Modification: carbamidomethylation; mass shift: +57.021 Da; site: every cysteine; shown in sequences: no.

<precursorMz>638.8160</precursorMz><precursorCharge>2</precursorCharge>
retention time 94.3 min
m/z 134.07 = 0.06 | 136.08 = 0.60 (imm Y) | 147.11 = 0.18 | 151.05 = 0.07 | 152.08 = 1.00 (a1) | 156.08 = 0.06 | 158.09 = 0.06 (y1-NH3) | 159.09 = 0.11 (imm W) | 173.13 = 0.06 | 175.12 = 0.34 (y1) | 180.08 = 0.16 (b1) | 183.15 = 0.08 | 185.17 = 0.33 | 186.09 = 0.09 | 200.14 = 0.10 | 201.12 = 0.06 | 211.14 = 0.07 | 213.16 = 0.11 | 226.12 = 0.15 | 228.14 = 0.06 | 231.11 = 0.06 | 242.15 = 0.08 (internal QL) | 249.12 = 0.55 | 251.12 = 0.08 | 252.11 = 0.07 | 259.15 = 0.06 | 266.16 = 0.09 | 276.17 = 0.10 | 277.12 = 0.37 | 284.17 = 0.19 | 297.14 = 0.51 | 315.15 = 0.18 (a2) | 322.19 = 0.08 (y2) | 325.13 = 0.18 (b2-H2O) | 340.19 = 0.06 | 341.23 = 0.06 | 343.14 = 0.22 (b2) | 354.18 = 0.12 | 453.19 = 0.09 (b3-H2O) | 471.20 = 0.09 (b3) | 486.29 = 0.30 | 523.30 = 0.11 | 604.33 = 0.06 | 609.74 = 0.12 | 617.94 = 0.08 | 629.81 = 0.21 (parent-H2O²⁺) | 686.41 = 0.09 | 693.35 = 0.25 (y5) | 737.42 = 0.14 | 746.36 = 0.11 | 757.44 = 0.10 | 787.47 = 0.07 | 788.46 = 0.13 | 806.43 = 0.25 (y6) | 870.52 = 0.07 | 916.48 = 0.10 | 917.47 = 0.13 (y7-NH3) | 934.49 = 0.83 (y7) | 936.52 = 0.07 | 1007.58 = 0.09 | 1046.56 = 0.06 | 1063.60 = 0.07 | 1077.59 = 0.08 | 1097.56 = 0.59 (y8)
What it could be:
* (+42.01)-HYQLGQWFR (moderate)

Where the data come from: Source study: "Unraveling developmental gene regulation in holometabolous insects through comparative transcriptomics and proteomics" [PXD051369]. In terms of species, the sample is from Bombyx mori. The sample: material: whole animal; time: pupa, day 3 post-pupation; stage: pupa. Enzyme used for proteolysis: trypsin. Spectra from Orbitrap Exploris 480, fragmentation method HCD.